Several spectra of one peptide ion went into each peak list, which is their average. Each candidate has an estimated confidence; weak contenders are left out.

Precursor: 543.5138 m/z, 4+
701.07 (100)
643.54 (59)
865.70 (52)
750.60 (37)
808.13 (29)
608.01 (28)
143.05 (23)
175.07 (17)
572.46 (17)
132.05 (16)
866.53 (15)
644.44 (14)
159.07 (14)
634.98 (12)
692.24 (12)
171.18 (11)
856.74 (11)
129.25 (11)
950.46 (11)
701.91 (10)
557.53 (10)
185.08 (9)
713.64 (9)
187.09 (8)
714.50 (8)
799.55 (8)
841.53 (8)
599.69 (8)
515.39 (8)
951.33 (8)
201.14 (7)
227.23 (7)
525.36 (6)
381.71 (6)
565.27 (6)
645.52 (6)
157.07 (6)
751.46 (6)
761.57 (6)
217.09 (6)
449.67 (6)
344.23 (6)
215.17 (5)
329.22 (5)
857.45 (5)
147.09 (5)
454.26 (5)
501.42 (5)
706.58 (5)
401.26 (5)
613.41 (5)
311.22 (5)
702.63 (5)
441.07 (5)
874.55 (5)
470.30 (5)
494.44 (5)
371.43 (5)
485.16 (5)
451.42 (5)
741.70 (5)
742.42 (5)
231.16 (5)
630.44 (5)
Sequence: SALGLDDVDAANMHMEIGRR
ID confidence: very strong
Elemental formula: C88H147N29O31S2
Ion assignments:
y1	175.07
y4	501.42
y5	630.44
y6	761.57
y10++	608.01
y11++	643.54
y12++	701.07
y13++	750.60
y14++	808.13
y15++	865.70
y17++	950.46
b2	159.07
b4	329.22
b6	557.53
b4-H2O	311.22

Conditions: Sampled organism(s): Zea mays. Fragmentation was carried out by HCD. Fragments were measured at unit resolution, so match them within 0.5 m/z.